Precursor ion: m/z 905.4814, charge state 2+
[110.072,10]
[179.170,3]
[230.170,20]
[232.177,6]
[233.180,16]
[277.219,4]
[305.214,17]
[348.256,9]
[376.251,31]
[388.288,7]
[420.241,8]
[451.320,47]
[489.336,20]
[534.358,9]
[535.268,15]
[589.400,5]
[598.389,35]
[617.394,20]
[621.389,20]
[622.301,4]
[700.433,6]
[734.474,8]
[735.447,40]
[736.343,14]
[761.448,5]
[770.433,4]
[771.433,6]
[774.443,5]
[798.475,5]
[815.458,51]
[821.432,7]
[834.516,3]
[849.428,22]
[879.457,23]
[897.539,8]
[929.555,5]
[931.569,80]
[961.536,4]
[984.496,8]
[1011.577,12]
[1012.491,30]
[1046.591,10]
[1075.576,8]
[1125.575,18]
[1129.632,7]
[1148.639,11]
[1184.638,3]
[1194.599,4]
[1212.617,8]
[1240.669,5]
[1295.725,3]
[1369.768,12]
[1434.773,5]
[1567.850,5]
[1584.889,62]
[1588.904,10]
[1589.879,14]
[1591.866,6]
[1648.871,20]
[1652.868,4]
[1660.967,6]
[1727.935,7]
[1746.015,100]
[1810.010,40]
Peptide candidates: {"[+304.2071]-DDSNLYISM[+15.9949]K[+304.2071]": 0.99}
Chemical formula: C66[13C]14H130N14[15N]4O26S; Calculated monoisotopic mass: 1808.9475 Da; Precursor error: +0.4 ppm; Matched intensity: 25%; Backbone bonds with an ion: 9 of 9; Observed mass: 1808.948 Da
Fragment annotation: tag ion (305.21), b1 (420.24), y1 (451.32), y2-CH4SO (534.36), b2 (535.27), y3-CH4SO (621.39), b3 (622.30), y4-CH4SO (734.47), b4 (736.34), y4 (798.48), a5 (821.43), b5 (849.43), y5-CH4SO (897.54), y5 (961.54), a6 (984.50), b6 (1012.49), b7 (1125.58), b8-H2O (1194.60), b8 (1212.62)

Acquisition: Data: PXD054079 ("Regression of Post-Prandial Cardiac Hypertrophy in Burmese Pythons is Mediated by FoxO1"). The sample originates from Python bivittatus. Cleaved with trypsin. The peptides were measured on Q Exactive HF-X. Where isotope peaks gave a fragment's charge, it was converted to its singly charged m/z.